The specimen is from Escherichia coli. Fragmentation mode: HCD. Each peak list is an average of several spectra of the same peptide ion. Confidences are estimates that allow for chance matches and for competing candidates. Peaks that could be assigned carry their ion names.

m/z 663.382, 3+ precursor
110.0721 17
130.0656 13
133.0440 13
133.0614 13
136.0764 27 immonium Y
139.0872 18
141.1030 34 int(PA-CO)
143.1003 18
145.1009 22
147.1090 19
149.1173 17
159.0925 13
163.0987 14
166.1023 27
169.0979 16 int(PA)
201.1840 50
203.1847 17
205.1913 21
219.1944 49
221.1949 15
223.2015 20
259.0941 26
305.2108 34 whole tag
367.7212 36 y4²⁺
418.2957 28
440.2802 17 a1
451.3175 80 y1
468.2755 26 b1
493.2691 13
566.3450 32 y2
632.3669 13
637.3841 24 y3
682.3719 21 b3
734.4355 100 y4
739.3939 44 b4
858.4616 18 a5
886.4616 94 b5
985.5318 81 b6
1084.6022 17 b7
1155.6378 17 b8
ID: [iTRAQ8plex]-YVDGFVVAVPADK[iTRAQ8plex]
Reliability: 99%
Alternatives: none close
Modifications: an iTRAQ 8-plex tag on the N-terminus and an iTRAQ 8-plex tag on K13
Molecular formula: C79[13C]14H146N20[15N]2O25
Calculated monoisotopic mass: 1987.1240 Da
Intensity explained: 61%